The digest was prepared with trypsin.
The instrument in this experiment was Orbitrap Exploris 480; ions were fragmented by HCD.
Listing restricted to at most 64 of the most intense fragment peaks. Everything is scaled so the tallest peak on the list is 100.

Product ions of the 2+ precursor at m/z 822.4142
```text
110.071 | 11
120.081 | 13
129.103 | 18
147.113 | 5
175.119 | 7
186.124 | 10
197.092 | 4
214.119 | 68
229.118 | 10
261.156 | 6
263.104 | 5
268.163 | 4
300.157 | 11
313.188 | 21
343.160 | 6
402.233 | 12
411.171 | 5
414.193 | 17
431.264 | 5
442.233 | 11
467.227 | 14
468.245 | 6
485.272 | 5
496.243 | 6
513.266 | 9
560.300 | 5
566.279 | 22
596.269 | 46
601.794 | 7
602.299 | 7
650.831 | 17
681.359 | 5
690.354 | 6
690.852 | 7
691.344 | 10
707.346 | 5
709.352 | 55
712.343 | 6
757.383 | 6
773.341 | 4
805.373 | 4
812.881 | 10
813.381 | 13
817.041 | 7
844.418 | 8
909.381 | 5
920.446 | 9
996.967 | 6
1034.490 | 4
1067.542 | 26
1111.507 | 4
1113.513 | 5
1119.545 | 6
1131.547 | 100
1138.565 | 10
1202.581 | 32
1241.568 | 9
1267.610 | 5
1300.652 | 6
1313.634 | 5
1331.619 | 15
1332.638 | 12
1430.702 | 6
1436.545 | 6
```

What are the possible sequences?
VNVEAPNVNM(+15.99)EGLGGK [0.90]

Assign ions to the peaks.
129.103 [y1-H2O] | 147.113 [y1] | 186.124 [a2] | 197.092 [b2-NH3] | 214.119 [b2] | 229.118 [int(VE)] | 261.156 [y3] | 300.157 [int(VEA)] | 313.188 [b3] | 343.160 [int(NVE)] | 431.264 [y5] | 442.233 [b4] | 485.272 [a5] | 496.243 [b5-NH3] | 513.266 [b5] | 560.300 [y6] | 566.279 [y11++] | 601.794 [y12++] | 602.299 [y12++ 13C] | 707.346 [y7] | 757.383 [y8-CH4SO] | 920.446 [y9] | 1034.490 [y10] | 1067.542 [y11-CH4SO] | 1131.547 [y11] | 1202.581 [y12] | 1313.634 [y13-H2O] | 1331.619 [y13] | 1430.702 [y14]